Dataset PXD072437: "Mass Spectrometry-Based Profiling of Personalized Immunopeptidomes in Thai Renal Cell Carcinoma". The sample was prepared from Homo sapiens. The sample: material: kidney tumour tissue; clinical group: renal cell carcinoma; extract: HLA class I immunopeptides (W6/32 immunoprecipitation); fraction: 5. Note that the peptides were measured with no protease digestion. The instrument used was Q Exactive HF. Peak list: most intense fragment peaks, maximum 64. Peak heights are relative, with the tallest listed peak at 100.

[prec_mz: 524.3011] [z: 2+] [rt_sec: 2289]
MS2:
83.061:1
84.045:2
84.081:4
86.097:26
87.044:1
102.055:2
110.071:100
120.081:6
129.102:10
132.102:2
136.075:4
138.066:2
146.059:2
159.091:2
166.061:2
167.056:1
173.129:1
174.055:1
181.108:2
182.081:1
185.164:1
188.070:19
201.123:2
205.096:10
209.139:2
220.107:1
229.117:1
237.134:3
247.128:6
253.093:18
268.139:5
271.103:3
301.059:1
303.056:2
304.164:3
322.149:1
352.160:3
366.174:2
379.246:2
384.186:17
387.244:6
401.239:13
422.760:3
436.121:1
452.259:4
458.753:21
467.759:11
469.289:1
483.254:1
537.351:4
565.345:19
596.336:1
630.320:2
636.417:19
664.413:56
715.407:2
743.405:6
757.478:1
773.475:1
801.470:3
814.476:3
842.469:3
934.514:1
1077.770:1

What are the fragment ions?
m/z 132.102: y1 +L
m/z 247.128: y2 +D
m/z 384.186: y3 +H
m/z 483.254: y4 +V
m/z 596.336: y5 +L
m/z 268.139: b2 +(pyro)-QR
m/z 452.259: b4 +AL
m/z 565.345: b5 +L
m/z 664.413: b6 +V
m/z 801.470: b7 +H
m/z 401.239: b7(2+)
m/z 458.753: b8(2+) +D
m/z 229.117: y2-H2O
m/z 366.174: y3-H2O
m/z 322.149: b3-NH3
m/z 84.045: a1
m/z 537.351: a5
m/z 636.417: a6
m/z 773.475: a7
m/z 209.139: internal VH-CO
m/z 237.134: internal VH
m/z 253.093: internal HD
m/z 352.160: internal VHD
m/z 86.097: imm L/I
m/z 110.071: imm H

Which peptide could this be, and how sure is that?
(pyro)-QRALLVHDL (prob. 0.99)

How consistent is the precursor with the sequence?
We calculate m/z 524.3009, so the error is +0.4 ppm.

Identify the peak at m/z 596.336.
m/z 596.336, ion y5, the last 5 residues (LVHDL), charge 1+.